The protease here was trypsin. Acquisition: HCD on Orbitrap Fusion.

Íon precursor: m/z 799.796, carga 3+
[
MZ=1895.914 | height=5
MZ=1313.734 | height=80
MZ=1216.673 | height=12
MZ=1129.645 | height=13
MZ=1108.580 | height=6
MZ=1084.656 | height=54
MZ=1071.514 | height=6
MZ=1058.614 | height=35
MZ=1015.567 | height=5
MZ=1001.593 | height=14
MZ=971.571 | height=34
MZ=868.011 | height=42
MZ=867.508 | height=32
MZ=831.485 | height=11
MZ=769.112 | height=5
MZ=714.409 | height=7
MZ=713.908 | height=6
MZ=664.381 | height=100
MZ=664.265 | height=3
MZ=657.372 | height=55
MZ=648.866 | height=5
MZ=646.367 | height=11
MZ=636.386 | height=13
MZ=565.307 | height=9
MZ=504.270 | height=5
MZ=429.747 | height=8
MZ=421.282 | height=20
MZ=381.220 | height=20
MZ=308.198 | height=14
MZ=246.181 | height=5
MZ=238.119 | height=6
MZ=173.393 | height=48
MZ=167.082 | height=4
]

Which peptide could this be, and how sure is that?
HASIVGVPPLLPSAGGITLLEEVK (very strong)

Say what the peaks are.
y2 +VK at 246.181; y4 +EE at 504.270; y7 +TLL at 831.485; y9 +GI at 1001.593; y10 +G at 1058.614; y11 +A at 1129.645; y12 +S at 1216.673; y13 +P at 1313.734; y13++ at 657.372; y14++ +L at 713.908; y17++ +PPL at 867.508; b6 at 565.307; b7 +V at 664.381; b8++ +P at 381.220; b9++ +P at 429.747; b10 +L at 971.571; b11 +L at 1084.656; b7-H2O at 646.367; a7 at 636.386; internal PPL at 308.198; internal PPLL at 421.282; y14++ 13C at 714.409; y17++ 13C at 868.011

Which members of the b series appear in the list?
b6, b7, b8, b9, b10 and b11.